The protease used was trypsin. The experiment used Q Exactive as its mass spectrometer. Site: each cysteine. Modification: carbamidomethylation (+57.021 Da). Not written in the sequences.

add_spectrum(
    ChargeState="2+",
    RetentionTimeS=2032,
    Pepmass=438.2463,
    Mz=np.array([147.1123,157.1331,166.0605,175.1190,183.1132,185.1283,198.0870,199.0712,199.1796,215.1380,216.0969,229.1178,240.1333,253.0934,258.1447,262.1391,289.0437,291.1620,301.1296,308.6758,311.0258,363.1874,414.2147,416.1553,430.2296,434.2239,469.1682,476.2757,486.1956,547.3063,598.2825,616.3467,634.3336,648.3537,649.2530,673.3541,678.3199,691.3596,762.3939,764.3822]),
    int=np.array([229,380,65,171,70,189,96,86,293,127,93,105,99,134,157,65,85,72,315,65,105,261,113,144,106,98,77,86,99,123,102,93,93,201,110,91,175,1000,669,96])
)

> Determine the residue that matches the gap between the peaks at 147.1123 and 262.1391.
That is a gap of 115.0268, so it matches aspartate (D) (residue mass 115.0269).

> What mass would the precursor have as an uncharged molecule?
Neutral mass: 874.478 Da; formula: (m/z − 1.00728) × 2.

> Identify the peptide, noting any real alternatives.
LAGSALTDK - almost certain

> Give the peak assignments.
{"y1": 147.1123, "y2": 262.1391, "y3": 363.1874, "y4": 476.2757, "y5": 547.3063, "y6": 634.3336, "y7": 691.3596, "y8": 762.3939, "b2": 185.1283, "y7-H2O": 673.3541, "a2": 157.1331, "internal-AGS-H2O": 198.0870, "internal-LT": 215.1380, "internal-AGS": 216.0969}

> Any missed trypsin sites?
No missed cleavages.

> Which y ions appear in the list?
y1, y2, y3, y4, y5, y6, y7 and y8.

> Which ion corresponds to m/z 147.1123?
mz=147.1123; ion=y1; description=the last residue (K), charge 1+